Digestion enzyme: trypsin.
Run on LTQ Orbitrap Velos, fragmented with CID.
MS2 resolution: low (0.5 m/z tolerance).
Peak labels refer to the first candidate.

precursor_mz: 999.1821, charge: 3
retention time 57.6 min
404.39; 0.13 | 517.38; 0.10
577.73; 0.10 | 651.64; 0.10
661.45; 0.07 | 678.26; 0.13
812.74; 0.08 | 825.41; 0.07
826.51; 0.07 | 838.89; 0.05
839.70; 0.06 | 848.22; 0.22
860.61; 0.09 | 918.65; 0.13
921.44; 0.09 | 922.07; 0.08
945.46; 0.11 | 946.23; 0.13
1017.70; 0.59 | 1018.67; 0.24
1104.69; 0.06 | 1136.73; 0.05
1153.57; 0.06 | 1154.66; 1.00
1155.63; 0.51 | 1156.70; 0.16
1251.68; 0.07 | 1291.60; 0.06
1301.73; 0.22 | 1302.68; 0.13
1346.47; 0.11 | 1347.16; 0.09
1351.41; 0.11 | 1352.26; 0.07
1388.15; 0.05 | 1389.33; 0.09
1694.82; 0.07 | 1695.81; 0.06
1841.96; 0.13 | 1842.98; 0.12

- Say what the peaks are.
  1154.66 -> y_7, 577.73 -> y_7^2, 1301.73 -> y_8, 651.64 -> y_8^2, 946.23 -> y_13^2, 404.39 -> b_1, 517.38 -> b_2, 661.45 -> b_4, 918.65 -> b_7, 1017.70 -> b_8, 1104.69 -> b_9, 1251.68 -> b_10, 812.74 -> b_13^2, 1694.82 -> b_14, 848.22 -> b_14^2, 1841.96 -> b_15, 921.44 -> b_15^2, 1351.41 -> b_20^2, 1136.73 -> y_7-18, 838.89 -> b_14-18^2, 1018.67 -> b_8 isotope, 1155.63 -> y_7 isotope, 1302.68 -> y_8 isotope, 1695.81 -> b_14 isotope, 1842.98 -> b_15 isotope

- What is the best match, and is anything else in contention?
  (itraq8)-VLGSGSLVSM(ox)QDEAFPAC(cam)K(itraq8)VEF (almost certain)

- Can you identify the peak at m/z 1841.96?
  The peak at m/z 1841.96 is b_15: the first 15 residues (VLGSGSLVSMQDEAF), charge 1+.

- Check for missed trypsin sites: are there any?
  After K19; 1 in total.

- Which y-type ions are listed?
  y7, y8 and y13.